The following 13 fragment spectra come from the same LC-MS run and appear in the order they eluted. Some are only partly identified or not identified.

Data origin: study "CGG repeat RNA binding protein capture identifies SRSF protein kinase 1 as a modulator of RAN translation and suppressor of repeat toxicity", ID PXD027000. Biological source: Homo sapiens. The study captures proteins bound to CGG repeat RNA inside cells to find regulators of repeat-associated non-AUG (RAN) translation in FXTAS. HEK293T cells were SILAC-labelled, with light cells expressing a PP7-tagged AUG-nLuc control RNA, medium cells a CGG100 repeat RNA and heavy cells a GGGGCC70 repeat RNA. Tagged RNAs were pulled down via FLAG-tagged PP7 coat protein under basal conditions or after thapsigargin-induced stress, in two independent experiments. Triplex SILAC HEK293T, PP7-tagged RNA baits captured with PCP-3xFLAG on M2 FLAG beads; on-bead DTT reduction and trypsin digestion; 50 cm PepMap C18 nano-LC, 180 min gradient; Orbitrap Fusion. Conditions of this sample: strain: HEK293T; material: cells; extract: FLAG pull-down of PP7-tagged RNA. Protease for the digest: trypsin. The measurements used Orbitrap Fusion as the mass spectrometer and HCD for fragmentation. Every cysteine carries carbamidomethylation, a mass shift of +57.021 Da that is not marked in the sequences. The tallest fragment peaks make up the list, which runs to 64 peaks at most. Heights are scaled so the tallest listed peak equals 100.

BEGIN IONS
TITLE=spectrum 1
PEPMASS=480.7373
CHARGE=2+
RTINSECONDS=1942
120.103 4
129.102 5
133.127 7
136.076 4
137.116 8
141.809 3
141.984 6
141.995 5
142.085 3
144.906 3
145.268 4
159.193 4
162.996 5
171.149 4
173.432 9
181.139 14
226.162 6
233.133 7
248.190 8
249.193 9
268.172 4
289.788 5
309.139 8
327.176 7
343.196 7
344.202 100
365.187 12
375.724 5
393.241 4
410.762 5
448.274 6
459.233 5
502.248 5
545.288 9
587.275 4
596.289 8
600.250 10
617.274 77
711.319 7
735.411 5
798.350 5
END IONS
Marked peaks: [(136.076, "imm Y"), (181.139, "y1"), (233.133, "b2-NH3"), (309.139, "b5²⁺"), (327.176, "y2-NH3"), (344.202, "y2"), (365.187, "b3"), (459.233, "y3"), (502.248, "b4"), (596.289, "y4"), (600.250, "b5-NH3"), (617.274, "b5"), (711.319, "y5")]
First choice: SR[+6.0201]DHDYR[+6.0201] (confidence 99%)

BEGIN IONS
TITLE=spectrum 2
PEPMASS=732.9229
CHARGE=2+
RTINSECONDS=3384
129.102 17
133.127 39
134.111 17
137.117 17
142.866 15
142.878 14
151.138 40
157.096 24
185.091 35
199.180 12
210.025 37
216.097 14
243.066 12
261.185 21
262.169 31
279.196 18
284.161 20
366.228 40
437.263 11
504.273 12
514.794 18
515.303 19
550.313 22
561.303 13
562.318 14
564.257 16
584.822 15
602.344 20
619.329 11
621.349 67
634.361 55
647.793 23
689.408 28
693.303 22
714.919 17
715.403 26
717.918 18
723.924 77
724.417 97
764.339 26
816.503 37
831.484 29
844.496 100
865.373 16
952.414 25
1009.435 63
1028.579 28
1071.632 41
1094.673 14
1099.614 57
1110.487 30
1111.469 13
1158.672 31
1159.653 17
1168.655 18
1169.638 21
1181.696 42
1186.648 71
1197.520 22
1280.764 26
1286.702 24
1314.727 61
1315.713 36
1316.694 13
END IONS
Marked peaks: [(133.127, "y1-H2O"), (134.111, "y1-NH3"), (151.138, "y1"), (157.096, "a2"), (185.091, "b2"), (216.097, "internal-SQ"), (261.185, "y2-H2O"), (262.169, "y2-NH3"), (279.196, "y2"), (284.161, "b3"), (366.228, "y3"), (437.263, "y4"), (514.794, "b10²⁺"), (550.313, "b11²⁺"), (584.822, "b12-H2O²⁺"), (621.349, "y6"), (634.361, "b6"), (689.408, "y13²⁺"), (723.924, "p-H2O²⁺"), (724.417, "p-NH3²⁺"), (816.503, "a8"), (831.484, "y8"), (844.496, "b8"), (1028.579, "b10"), (1099.614, "b11"), (1181.696, "y11"), (1186.648, "b12"), (1280.764, "y12")]
First choice: SPVSTR[+6.0201]PLPSASQK[+4.0251] (confidence 99%)

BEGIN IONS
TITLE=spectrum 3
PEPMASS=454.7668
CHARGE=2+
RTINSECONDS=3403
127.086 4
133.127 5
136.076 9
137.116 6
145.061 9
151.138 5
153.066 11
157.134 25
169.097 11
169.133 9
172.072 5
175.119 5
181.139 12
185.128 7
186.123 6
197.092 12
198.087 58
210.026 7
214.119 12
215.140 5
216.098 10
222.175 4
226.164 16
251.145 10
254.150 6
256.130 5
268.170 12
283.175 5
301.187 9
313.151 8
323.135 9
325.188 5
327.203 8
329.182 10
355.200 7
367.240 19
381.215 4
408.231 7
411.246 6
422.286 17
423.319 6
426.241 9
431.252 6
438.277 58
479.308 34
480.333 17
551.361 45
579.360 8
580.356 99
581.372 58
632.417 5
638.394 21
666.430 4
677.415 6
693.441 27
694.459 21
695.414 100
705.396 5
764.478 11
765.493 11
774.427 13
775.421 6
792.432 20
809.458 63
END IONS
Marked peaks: [(181.139, "y1"), (186.123, "a2"), (197.092, "b2-NH3"), (214.119, "b2"), (251.145, "y2-NH3"), (268.170, "y2"), (329.182, "internal-GSLA"), (367.240, "y3"), (438.277, "y4"), (551.361, "y5"), (638.394, "y6"), (695.414, "y7"), (792.432, "y8-NH3"), (809.458, "y8")]
First choice: VNGSLAVSR[+6.0201] (confidence 99%)

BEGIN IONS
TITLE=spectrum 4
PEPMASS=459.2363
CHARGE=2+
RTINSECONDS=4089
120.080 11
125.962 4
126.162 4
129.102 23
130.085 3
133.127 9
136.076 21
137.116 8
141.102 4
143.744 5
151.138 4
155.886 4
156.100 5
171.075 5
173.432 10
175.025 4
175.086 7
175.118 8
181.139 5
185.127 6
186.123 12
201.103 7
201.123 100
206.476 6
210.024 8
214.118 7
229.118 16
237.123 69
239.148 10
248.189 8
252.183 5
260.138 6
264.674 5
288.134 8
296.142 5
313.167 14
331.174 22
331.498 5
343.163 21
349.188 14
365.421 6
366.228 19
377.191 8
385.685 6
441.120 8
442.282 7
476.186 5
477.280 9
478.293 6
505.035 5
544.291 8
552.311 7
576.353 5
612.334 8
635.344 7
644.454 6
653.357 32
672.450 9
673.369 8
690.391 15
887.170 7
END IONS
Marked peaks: [(133.127, "y1-H2O"), (136.076, "imm Y"), (151.138, "y1"), (237.123, "a2"), (252.183, "y2"), (366.228, "y3"), (552.311, "y4"), (635.344, "y5-H2O"), (653.357, "y5")]
First choice: TYTWNTK[+4.0251] (confidence 90%)

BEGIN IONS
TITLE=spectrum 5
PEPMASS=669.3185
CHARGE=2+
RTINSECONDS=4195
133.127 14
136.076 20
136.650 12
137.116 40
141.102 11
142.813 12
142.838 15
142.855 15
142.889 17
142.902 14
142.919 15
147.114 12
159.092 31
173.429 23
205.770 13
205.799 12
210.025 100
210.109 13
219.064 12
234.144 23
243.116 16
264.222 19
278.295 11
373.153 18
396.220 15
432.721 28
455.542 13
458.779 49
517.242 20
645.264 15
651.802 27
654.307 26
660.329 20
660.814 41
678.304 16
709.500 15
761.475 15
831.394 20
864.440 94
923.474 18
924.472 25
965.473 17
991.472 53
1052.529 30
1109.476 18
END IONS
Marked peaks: [(159.092, "imm W"), (373.153, "b3"), (432.721, "y7²⁺"), (517.242, "y4"), (654.307, "y5"), (660.814, "p-NH3²⁺"), (864.440, "y7"), (965.473, "y8")]
First choice: WGETPLHTACR[+10.0083] (confidence 45%); none of these (confidence 55%)

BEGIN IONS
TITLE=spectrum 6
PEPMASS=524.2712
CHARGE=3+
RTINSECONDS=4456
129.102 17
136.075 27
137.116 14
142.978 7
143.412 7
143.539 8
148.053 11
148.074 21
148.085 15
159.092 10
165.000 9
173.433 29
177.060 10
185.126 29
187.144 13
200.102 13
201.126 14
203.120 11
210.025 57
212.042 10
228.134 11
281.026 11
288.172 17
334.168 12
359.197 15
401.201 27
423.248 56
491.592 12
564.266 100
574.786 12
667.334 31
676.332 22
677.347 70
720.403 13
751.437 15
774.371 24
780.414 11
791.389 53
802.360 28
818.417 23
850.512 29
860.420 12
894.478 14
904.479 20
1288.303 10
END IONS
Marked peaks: [(136.075, "imm Y"), (185.126, "y1"), (203.120, "b4-H2O²⁺"), (228.134, "internal-IN"), (334.168, "b6²⁺"), (401.201, "y3"), (423.248, "b4"), (564.266, "y4"), (574.786, "y9²⁺"), (667.334, "b6"), (677.347, "y5"), (774.371, "y6-NH3"), (780.414, "b7"), (791.389, "y6"), (904.479, "y7")]
First choice: K[+8.0142]TGQPM[+15.9949]INLYTDR[+10.0083] (confidence 95%)

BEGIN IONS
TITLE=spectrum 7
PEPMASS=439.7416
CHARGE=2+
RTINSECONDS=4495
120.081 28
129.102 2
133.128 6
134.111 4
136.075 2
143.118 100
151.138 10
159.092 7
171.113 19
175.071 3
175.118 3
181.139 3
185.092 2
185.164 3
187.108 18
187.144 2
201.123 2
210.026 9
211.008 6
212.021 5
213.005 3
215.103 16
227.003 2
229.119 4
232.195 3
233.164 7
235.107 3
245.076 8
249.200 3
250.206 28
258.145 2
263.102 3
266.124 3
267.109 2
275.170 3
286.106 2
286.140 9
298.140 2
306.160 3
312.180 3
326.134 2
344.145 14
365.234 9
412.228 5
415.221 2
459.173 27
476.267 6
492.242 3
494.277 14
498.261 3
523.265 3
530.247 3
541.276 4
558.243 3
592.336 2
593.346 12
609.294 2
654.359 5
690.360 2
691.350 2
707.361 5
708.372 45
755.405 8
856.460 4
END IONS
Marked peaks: [(133.128, "y1-H2O"), (134.111, "y1-NH3"), (143.118, "a2"), (151.138, "y1"), (171.113, "b2"), (187.108, "internal-DV-CO"), (201.123, "internal-LD-CO"), (215.103, "internal-DV"), (229.119, "internal-LD"), (232.195, "y2-H2O"), (245.076, "internal-ED"), (250.206, "y2"), (258.145, "a3"), (286.140, "b3"), (326.134, "internal-DVE-H2O"), (344.145, "internal-DVE"), (365.234, "y3"), (459.173, "internal-DVED"), (476.267, "y4-H2O"), (494.277, "y4"), (593.346, "y5"), (690.360, "y6-H2O"), (691.350, "y6-NH3"), (708.372, "y6")]
First choice: GLDVEDVK[+4.0251] (confidence 99%)

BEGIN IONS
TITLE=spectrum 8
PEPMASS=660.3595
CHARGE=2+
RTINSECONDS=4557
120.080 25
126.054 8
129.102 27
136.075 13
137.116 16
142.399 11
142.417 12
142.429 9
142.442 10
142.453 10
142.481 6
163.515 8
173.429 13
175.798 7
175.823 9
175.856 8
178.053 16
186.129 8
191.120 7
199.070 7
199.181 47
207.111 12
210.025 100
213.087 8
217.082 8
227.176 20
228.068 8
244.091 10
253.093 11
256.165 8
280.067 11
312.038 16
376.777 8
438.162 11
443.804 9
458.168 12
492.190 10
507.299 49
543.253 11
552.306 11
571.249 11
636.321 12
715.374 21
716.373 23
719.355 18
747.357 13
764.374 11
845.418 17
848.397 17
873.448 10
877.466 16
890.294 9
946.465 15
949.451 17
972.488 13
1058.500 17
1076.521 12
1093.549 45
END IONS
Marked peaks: [(199.181, "a2"), (227.176, "b2"), (636.321, "y5"), (747.357, "y6-NH3"), (764.374, "y6"), (877.466, "y7"), (1076.521, "y9-NH3"), (1093.549, "y9")]
First choice: LITDLQDQNQK[+4.0251] (confidence 65%); none of these (confidence 35%)

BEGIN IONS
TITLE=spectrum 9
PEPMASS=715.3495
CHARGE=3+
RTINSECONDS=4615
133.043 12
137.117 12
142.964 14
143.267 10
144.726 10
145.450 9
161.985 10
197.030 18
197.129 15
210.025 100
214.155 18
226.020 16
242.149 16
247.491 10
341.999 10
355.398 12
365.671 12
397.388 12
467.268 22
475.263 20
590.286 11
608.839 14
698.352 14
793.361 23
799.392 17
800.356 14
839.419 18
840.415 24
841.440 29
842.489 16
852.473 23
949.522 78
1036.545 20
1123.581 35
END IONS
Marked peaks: [(133.043, "imm C(cam)"), (137.117, "y1-H2O"), (214.155, "a2"), (242.149, "b2"), (467.268, "y4"), (475.263, "y9²⁺"), (590.286, "b6"), (852.473, "y8"), (949.522, "y9"), (1036.545, "y10"), (1123.581, "y11")]
First choice: QISSSSTGCLSSPNATVQSPK[+8.0142] (confidence 90%)

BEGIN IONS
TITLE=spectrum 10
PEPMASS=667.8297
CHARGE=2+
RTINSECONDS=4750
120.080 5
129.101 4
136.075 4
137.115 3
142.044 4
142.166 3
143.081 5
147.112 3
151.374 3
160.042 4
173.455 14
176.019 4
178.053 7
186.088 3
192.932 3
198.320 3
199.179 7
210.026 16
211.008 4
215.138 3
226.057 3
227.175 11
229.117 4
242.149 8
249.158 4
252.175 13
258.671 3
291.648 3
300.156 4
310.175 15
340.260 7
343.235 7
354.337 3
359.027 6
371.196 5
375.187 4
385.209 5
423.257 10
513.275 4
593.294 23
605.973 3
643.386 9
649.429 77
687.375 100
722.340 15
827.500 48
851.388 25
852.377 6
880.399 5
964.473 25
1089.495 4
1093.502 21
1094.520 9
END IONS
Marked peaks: [(143.081, "b2"), (242.149, "b3"), (252.175, "y2"), (300.156, "internal-AVE"), (371.196, "b4"), (593.294, "y5"), (722.340, "y6"), (851.388, "y7"), (964.473, "y8"), (1093.502, "y9")]
First choice: AAVELEEPEDAR[+6.0201] (confidence 99%)

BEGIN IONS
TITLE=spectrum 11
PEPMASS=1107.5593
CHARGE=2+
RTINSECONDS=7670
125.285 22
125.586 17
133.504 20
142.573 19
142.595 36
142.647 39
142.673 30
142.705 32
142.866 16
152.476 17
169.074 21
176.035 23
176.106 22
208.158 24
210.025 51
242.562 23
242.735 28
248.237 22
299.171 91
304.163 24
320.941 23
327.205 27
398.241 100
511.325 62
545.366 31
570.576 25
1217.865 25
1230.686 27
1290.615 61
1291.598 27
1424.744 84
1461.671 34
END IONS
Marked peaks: [(208.158, "y2"), (299.171, "b3"), (327.205, "internal-INV"), (398.241, "b4"), (511.325, "b5"), (1290.615, "y11"), (1461.671, "y13")]
First choice: AINVLLEGNPDTHSWEMVGK[+4.0251] (confidence 90%)

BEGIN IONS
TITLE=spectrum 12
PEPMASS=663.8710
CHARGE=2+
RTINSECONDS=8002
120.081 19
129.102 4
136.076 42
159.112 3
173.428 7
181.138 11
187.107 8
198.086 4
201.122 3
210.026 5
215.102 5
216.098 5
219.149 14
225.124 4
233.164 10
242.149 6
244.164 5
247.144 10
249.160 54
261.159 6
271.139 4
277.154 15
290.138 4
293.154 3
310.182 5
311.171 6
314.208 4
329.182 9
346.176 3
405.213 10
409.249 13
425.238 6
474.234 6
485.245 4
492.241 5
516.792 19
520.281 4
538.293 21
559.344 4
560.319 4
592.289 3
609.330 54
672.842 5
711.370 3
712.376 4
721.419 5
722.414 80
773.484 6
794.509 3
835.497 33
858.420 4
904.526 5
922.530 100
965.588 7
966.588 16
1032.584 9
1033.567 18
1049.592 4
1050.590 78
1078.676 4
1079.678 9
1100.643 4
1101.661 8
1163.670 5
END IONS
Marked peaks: [(136.076, "imm Y"), (181.138, "y1"), (198.086, "internal-QS-H2O"), (201.122, "internal-SL"), (216.098, "internal-QS"), (242.149, "internal-LQ"), (249.160, "a2"), (277.154, "b2"), (293.154, "y2-NH3"), (310.182, "y2"), (311.171, "internal-LQS-H2O"), (314.208, "internal-SLL"), (329.182, "internal-LQS"), (405.213, "b3"), (409.249, "y3"), (474.234, "b4-H2O"), (492.241, "b4"), (516.792, "y9-H2O²⁺"), (520.281, "y4-H2O"), (538.293, "y4"), (609.330, "y5"), (722.414, "y6"), (835.497, "y7"), (904.526, "y8-H2O"), (922.530, "y8"), (1032.584, "y9-H2O"), (1033.567, "y9-NH3"), (1050.590, "y9"), (1163.670, "y10")]
First choice: YLQSLLAEVER[+6.0201] (confidence 99%)

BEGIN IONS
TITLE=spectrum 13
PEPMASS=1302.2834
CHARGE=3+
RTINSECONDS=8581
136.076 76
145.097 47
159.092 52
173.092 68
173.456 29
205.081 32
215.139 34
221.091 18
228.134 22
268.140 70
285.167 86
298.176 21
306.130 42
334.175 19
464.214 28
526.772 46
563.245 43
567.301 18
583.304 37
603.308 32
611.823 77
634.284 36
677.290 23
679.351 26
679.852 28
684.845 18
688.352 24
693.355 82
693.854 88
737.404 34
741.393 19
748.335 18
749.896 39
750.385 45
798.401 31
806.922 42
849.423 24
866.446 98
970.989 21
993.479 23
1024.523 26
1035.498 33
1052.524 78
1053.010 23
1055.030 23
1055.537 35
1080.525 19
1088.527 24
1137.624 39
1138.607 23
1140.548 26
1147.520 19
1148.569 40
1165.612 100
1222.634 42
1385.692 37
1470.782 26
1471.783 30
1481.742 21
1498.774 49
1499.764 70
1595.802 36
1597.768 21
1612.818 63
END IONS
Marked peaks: nothing assigned
First choice: none found